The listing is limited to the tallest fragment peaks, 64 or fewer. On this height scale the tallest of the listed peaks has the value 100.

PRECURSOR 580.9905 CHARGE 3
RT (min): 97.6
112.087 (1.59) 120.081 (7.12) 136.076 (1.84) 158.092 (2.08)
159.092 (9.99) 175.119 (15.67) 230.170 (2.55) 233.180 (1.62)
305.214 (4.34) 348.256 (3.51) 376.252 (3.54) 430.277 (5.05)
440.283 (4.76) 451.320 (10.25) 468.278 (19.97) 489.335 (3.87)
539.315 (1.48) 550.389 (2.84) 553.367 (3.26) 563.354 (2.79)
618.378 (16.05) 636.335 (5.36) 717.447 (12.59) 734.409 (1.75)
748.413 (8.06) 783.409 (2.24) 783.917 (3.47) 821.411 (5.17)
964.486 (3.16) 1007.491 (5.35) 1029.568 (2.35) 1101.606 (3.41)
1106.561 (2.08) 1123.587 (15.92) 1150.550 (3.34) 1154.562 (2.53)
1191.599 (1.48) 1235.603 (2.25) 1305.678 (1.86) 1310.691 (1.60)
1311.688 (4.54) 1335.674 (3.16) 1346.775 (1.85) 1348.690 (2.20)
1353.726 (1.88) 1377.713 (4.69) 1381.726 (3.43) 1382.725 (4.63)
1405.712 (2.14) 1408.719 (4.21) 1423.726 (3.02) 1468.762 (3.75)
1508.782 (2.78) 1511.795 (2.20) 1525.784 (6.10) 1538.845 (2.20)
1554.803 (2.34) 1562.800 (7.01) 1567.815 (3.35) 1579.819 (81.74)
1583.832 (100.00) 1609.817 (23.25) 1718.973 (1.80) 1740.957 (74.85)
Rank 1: [TMTpro]-ALEVWGSLEALAR and a sodium ion in place of a proton (+21.982 Da), position not fixed by the fragments
Confidence: fairly high, 90%
Protein match: Proton-coupled zinc antiporter SLC30A9, mitochondrial (Slc30a9, A0A8I5ZUD8) | Residues: 176-188 | Protein's organism: Rattus norvegicus | Neutral mass: 1739.950 Da
Assignments:
112.087 (1.59)[immonium R-NH3] 120.081 (7.12)[n/a] 136.076 (1.84)[n/a] 158.092 (2.08)[y1-NH3]
159.092 (9.99)[immonium W] 175.119 (15.67)[y1] 230.170 (2.55)[n/a] 233.180 (1.62)[n/a]
305.214 (4.34)[cleaved tag] 348.256 (3.51)[a1] 376.252 (3.54)[b1] 430.277 (5.05)[y4]
440.283 (4.76)[n/a] 451.320 (10.25)[n/a] 468.278 (19.97)[n/a] 489.335 (3.87)[b2]
539.315 (1.48)[n/a] 550.389 (2.84)[n/a] 553.367 (3.26)[n/a] 563.354 (2.79)[n/a]
618.378 (16.05)[b3] 636.335 (5.36)[n/a] 717.447 (12.59)[b4] 734.409 (1.75)[n/a]
748.413 (8.06)[n/a] 783.409 (2.24)[n/a] 783.917 (3.47)[n/a] 821.411 (5.17)[y8-NH3]
964.486 (3.16)[n/a] 1007.491 (5.35)[y9-NH3] 1029.568 (2.35)[b7-H2O] 1101.606 (3.41)[n/a]
1106.561 (2.08)[y10-NH3] 1123.587 (15.92)[y10] 1150.550 (3.34)[n/a] 1154.562 (2.53)[n/a]
1191.599 (1.48)[n/a] 1235.603 (2.25)[y11-NH3] 1305.678 (1.86)[n/a] 1310.691 (1.60)[n/a]
1311.688 (4.54)[b9] 1335.674 (3.16)[n/a] 1346.775 (1.85)[n/a] 1348.690 (2.20)[y12-NH3]
1353.726 (1.88)[n/a] 1377.713 (4.69)[n/a] 1381.726 (3.43)[n/a] 1382.725 (4.63)[b10]
1405.712 (2.14)[n/a] 1408.719 (4.21)[n/a] 1423.726 (3.02)[n/a] 1468.762 (3.75)[n/a]
1508.782 (2.78)[n/a] 1511.795 (2.20)[n/a] 1525.784 (6.10)[n/a] 1538.845 (2.20)[n/a]
1554.803 (2.34)[n/a] 1562.800 (7.01)[n/a] 1567.815 (3.35)[n/a] 1579.819 (81.74)[n/a]
1583.832 (100.00)[n/a] 1609.817 (23.25)[n/a] 1718.973 (1.80)[n/a] 1740.957 (74.85)[precursor]

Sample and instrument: Material from Rattus norvegicus was analysed. Conditions of this sample: material: hippocampus; time: aged (70 weeks old at start); tmt mix: ethanol gavage and water gavage rats; fraction: 11. The digestion used trypsin. Run on Q Exactive HF.